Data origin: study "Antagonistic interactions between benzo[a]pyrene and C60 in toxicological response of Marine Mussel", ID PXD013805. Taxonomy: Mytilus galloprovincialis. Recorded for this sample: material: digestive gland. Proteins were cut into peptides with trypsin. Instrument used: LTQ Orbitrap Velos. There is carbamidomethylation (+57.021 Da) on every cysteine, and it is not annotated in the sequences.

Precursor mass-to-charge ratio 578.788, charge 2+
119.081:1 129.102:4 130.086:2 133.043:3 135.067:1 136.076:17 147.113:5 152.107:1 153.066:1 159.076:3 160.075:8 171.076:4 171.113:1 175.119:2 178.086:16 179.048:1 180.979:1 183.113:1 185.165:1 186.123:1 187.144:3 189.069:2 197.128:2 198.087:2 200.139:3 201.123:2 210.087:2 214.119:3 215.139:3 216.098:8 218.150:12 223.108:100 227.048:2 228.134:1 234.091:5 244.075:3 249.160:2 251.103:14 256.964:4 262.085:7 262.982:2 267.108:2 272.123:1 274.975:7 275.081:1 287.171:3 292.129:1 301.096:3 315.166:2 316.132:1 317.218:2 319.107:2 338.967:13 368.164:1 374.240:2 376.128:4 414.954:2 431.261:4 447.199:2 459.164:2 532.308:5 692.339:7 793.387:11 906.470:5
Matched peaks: y(1) 147.113; y(2) 218.150; y(3) 317.218; y(4) 374.240; y(5) 431.261; y(6) 532.308; y(7) 692.339; y(8) 793.387; y(9) 906.470; b(2) 251.103; y(1)-H2O 129.102; y(1)-NH3 130.086; y(2)-H2O 200.139; y(2)-NH3 201.123; a(2) 223.108; int(TG) 159.076; int(VA) 171.113; int(LT-CO) 187.144; int(LT-H2O) 197.128; int(TGG-H2O) 198.087; int(GGV) 214.119; int(LT) 215.139; int(TGG) 216.098; int(GVA) 228.134; int(TC-CO) 234.091; int(TC-H2O) 244.075; int(TC) 262.085; int(CTG-H2O) 301.096; int(TGGV) 315.166; int(CTG) 319.107; int(CTGG) 376.128; immonium C(cam) 133.043; immonium Y 136.076
Best match: SYLTCTGGVAK - 0.99
Monoisotopic mass: 1155.5594 Da
Explained intensity: 73%
Cleavages seen: 9 of 10
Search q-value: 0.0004
From protein: Chitin-binding type-2 domain-containing protein (MGAL_10B082707, A0A8B6DBL3)
Protein's organism: Mytilus galloprovincialis
Neutral mass: 1155.561 Da